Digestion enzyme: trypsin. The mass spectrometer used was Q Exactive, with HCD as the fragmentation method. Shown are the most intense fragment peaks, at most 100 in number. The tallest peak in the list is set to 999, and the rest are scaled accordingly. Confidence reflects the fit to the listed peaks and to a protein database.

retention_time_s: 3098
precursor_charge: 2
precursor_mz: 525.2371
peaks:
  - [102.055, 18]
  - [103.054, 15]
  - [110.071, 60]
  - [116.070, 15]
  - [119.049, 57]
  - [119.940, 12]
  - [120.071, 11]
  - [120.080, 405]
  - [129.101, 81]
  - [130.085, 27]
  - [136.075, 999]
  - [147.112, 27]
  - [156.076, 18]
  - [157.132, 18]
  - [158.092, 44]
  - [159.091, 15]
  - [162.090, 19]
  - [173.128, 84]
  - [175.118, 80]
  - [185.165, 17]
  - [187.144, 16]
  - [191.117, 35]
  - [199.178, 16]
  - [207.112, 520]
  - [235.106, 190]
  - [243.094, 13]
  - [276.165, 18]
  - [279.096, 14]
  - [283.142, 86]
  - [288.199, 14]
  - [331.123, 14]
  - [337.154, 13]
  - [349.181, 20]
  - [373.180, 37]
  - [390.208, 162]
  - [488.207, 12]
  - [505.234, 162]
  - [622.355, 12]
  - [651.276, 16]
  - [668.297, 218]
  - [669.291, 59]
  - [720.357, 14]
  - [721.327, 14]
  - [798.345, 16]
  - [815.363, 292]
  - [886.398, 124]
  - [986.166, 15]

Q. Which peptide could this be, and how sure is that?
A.
1. YAFYDNTR	99%

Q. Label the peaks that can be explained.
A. imm. Y (136.075), a2 (207.112), imm. F (120.080), y6 (815.363), y5 (668.297), b2 (235.106), y4 (505.234), y3 (390.208), y7 (886.398), y1 (175.118), y1-NH3 (158.092), y3-NH3 (373.180), y2 (276.165), y5-NH3 (651.276), y6-NH3 (798.345), int YD (279.096), int DNT (331.123), y4-NH3 (488.207)